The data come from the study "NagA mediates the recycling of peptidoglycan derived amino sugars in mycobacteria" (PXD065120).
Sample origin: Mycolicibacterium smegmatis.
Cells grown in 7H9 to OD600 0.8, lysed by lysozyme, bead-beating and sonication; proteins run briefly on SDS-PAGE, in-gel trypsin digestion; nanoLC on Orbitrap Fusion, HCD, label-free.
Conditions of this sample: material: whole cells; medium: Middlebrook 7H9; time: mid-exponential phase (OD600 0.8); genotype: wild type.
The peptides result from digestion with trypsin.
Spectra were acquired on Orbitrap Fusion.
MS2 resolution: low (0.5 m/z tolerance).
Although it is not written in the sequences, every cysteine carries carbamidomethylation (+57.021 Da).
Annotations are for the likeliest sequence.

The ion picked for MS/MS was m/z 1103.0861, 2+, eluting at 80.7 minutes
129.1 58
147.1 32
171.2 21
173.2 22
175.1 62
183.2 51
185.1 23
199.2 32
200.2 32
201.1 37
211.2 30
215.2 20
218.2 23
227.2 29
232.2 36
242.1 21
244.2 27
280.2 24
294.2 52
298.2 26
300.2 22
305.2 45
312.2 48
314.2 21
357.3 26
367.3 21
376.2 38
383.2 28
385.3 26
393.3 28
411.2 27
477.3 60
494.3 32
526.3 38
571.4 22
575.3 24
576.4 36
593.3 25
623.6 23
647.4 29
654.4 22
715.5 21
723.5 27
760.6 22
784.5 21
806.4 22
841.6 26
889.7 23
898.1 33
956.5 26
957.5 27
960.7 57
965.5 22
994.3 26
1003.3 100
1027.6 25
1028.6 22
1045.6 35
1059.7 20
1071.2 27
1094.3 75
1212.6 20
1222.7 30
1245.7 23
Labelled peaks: 129.1 [y1-H2O], 147.1 [y1], 173.2 [a2], 183.2 [b2-H2O], 201.1 [b2], 218.2 [y2], 280.2 [b3-H2O], 298.2 [b3], 305.2 [y3], 376.2 [y4], 383.2 [a4], 393.3 [b4-H2O], 411.2 [b4], 477.3 [y5], 494.3 [b5-H2O], 576.4 [y6], 593.3 [b6-H2O], 623.6 [b11^2+], 647.4 [y7], 723.5 [b13^2+], 760.6 [y8], 898.1 [y17^2+], 960.7 [y10], 965.5 [b9-H2O], 1003.3 [y19^2+], 1059.7 [y11], 1094.3 [prec-H2O^2+], 1222.7 [y12], 1245.7 [b11]
Proposed sequence: EAPLTVDKEYVAELAVTASAK (secure, 99%)
Calculated mass: 2204.1576 Da
Mass error: +0.0 ppm
Share of listed intensity explained: 52%
Cleavages seen: 14 of 20
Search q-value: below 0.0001
Protein match: Decaprenylphosphoryl-2-keto-beta-D-erythro-pentose reductase (dprE2, A0R610)
Location: 203-223
Protein's organism: Mycolicibacterium smegmatis
Precursor neutral mass: 2204.158 Da